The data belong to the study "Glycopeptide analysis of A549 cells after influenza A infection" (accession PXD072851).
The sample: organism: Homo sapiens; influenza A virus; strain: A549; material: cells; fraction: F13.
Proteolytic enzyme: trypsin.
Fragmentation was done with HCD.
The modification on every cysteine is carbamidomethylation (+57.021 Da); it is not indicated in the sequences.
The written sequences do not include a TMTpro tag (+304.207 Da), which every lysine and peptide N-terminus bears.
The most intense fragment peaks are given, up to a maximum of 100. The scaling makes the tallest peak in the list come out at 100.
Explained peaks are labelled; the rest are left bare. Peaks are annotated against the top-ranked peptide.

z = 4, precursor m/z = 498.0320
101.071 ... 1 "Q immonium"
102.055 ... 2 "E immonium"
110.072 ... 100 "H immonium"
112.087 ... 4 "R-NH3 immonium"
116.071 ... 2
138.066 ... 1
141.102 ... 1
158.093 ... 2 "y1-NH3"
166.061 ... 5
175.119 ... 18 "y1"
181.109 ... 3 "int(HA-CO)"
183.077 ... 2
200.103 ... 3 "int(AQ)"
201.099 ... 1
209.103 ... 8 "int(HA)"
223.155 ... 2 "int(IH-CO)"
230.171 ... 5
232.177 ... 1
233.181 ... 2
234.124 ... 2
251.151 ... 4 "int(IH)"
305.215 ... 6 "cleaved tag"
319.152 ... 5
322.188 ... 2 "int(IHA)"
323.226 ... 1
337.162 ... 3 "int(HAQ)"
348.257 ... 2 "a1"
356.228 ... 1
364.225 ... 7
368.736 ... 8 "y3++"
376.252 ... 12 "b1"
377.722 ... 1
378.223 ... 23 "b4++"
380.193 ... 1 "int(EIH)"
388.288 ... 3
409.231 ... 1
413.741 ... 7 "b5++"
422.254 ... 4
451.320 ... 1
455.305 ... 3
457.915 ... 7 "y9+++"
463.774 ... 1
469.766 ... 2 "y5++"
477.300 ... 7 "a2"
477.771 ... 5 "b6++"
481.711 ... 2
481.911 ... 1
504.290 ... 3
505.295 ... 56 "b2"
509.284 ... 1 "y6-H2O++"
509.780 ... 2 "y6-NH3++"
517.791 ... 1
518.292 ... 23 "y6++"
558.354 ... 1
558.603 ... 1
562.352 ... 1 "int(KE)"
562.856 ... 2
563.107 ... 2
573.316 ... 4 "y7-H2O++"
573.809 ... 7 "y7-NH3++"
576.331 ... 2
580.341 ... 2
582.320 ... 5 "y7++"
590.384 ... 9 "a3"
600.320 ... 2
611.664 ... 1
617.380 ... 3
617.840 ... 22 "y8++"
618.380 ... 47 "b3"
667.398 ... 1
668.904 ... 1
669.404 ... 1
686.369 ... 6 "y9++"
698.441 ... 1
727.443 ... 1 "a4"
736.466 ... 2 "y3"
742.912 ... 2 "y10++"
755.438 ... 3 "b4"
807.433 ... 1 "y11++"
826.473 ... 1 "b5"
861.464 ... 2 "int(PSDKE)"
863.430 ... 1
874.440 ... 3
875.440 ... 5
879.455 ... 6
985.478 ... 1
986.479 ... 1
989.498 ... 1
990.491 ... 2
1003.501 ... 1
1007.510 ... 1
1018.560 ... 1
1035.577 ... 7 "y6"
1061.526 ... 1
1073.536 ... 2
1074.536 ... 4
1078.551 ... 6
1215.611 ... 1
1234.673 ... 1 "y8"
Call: AEIHAQPSDKER
Confidence: 99%
Modifications: only the fixed ones; Mass error: +2.6 ppm; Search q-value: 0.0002; Observed mass: 1988.099 Da; Order not shown by the fragments: S8-D9, K10-E11